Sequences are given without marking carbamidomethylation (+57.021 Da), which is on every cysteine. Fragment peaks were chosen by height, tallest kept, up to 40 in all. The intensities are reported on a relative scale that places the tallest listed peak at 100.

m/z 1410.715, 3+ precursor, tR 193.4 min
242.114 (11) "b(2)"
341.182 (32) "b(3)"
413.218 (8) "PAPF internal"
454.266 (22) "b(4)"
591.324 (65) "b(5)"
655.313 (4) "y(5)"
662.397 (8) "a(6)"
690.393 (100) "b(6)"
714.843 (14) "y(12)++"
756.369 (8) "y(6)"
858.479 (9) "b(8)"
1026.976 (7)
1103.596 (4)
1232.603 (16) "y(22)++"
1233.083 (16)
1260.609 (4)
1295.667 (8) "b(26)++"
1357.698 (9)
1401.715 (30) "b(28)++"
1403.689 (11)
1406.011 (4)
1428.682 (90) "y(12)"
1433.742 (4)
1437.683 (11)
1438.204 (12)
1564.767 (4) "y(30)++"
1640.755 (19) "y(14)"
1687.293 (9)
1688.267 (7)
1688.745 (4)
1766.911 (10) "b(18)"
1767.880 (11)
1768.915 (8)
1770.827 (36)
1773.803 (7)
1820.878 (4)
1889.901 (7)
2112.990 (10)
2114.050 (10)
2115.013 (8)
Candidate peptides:
1) (+42.01)-AQVLHVPAPFPGTPGPASPPAFPAKDPDPPYSVETPYGYR (confidence 0.90)
Modified residues: acetylation on the N-terminus
Share of listed intensity explained: 69%
Cleavages seen: 12 of 39
Protein: KN motif and ankyrin repeat domain-containing protein 2 (KANK2, Q63ZY3)
Protein positions: 2-41

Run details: The sample derives from Homo sapiens. The sample: material: prostate tissue (FFPE radical prostatectomy); extract: whole cell protein extract, SAX fractionated; method: Super-SILAC spike-in reference, Q Exactive. The protease used was trypsin. Fragmentation by HCD.